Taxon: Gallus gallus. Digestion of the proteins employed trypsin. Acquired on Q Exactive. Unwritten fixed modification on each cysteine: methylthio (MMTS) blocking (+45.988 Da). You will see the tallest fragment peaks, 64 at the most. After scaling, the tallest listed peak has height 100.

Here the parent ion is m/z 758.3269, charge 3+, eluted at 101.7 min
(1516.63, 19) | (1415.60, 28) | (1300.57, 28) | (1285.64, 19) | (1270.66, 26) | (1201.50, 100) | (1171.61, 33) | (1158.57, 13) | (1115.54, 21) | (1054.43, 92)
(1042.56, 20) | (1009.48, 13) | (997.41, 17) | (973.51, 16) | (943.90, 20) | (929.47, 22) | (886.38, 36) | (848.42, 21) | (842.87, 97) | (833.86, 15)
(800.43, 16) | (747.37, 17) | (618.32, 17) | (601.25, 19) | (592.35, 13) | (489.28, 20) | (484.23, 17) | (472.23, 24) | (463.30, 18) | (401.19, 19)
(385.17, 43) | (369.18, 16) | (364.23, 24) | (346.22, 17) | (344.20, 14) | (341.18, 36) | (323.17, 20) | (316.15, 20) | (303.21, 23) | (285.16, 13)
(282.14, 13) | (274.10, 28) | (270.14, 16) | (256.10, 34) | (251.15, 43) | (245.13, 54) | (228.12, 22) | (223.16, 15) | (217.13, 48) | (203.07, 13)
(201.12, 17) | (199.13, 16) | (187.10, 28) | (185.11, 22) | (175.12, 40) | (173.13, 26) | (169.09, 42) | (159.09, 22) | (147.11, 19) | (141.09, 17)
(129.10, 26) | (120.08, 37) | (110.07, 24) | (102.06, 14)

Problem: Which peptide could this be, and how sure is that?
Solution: EGSLDSPATDVFGCTEEGEKR
Confidence: 99%

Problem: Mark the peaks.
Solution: 102.06 a1, 120.08 imm F, 175.12 y1, 274.10 b3, 303.21 y2, 369.18 b4-H2O, 385.17 int. PATD, 489.28 y4, 601.25 y10(2+), 618.32 y5, 747.37 y6, 833.86 y15-H2O(2+), 842.87 y15(2+), 848.42 y7, 886.38 y16(2+), 943.90 y17(2+), 997.41 y8, 1054.43 y9, 1201.50 y10, 1300.57 y11, 1415.60 y12, 1516.63 y13

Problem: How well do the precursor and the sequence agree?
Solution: The m/z calculates to 758.3281, so the error is -1.5 ppm.

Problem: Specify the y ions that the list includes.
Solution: y1, y2, y4, y5, y6, y7, y8, y9, y10, y11, y12, y13, y15, y16 and y17.

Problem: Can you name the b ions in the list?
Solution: b3.

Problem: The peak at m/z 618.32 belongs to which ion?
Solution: The signal at m/z 618.32 corresponds to y5, namely the last 5 residues (EGEKR), charge 1+.